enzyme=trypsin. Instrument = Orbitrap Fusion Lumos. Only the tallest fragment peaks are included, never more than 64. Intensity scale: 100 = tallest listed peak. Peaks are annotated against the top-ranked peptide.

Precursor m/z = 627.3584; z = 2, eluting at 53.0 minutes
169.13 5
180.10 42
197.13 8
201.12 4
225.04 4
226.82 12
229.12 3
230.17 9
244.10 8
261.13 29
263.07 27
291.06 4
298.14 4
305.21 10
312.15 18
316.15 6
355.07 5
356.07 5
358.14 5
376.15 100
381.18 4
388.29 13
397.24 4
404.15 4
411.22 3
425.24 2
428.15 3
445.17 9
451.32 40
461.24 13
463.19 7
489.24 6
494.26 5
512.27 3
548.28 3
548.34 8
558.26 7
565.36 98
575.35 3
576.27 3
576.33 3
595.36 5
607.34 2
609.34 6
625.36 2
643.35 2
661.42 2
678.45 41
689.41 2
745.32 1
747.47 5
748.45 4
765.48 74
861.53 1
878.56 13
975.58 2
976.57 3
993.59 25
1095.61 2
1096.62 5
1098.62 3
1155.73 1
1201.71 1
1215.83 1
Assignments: b(2)-CH4SO (197.13), LS internal (201.12), DL internal (229.12), b(2) (261.13), M[Oxidation]D internal (263.07), DLS-H2O internal (298.14), whole tag (305.21), b(3)-CH4SO (312.15), DLS internal (316.15), b(3)-H2O (358.14), b(3) (376.15), b(4)-CH4SO (425.24), y(1) (451.32), a(4) (461.24), M[Oxidation]DLS internal (463.19), b(4) (489.24), b(5)-CH4SO (512.27), a(5) (548.28), y(2)-NH3 (548.34), b(5)-H2O (558.26), y(2) (565.36), b(5) (576.27), parent-CH4SO^2+ (595.36), b(6)-CH4SO (625.36), y(3)-NH3 (661.42), y(3) (678.45), y(4)-H2O (747.47), y(4)-NH3 (748.45), y(4) (765.48), y(5)-NH3 (861.53), y(5) (878.56), y(6)-H2O (975.58), y(6)-NH3 (976.57), y(6) (993.59)
Top candidate: LM[Oxidation]DLSINK[TMTpro] (99%)
PTMs: oxidation on M2 and a TMTpro tag on K8
Formula: C48[13C]7H97N11[15N]2O17S
Bond coverage: 6 of 7
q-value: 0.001
Residues the ladder does not order: L1-M2